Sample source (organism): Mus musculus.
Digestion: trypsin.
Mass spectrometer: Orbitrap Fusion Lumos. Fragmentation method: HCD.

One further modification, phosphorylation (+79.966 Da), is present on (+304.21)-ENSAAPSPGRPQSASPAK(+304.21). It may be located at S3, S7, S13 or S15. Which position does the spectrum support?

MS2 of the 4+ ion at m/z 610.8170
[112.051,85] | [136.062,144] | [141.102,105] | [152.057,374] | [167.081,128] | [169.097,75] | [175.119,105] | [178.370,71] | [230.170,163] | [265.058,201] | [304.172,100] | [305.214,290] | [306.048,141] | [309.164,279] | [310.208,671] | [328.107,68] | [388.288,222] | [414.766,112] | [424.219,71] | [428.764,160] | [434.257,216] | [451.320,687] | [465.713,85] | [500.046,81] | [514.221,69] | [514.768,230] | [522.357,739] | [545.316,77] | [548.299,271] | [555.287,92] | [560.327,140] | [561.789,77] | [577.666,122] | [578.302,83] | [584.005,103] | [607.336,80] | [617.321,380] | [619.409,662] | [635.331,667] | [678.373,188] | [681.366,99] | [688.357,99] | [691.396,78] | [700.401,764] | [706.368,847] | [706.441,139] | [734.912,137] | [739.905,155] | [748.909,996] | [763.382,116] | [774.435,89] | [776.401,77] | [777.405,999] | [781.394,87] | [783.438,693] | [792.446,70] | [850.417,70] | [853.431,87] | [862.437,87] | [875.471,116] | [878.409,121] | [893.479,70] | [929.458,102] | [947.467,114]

Ion(s) b(3) at 635.331, b(4) at 706.368 and b(5) at 777.405: match for S7, no match for S3. Putting the modification on S7 matches y(8)++ at 545.316 and y(11)++ at 700.401; putting it on S13 does not. The fragment evidence, y(8)++ at 545.316, y(11)++ at 700.401 and y(4) at 706.441, agrees with S7 but not with S15. So it is S7: (+304.21)-ENSAAPS(+79.97)PGRPQSASPAK(+304.21).

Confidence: 0.95
Ions assigned: internal AP-CO 141.102, internal AP 169.097, internal PS(+79.97) 265.058, whole tag 305.214, y(3)++ 310.208, b(1) 434.257, y(1) 451.320, y(2) 522.357, y(8)++ 545.316, b(2) 548.299, y(13)+++ 555.287, a(3) 607.336, b(3)-H2O 617.321, y(3) 619.409, b(3) 635.331, a(4) 678.373, b(4)-H2O 688.357, y(11)-H2O++ 691.396, y(11)++ 700.401, b(4) 706.368, y(4) 706.441, y(12)-H3PO4++ 734.912, b(5) 777.405, y(13)-H3PO4++ 783.438, b(15)-H3PO4++ 862.437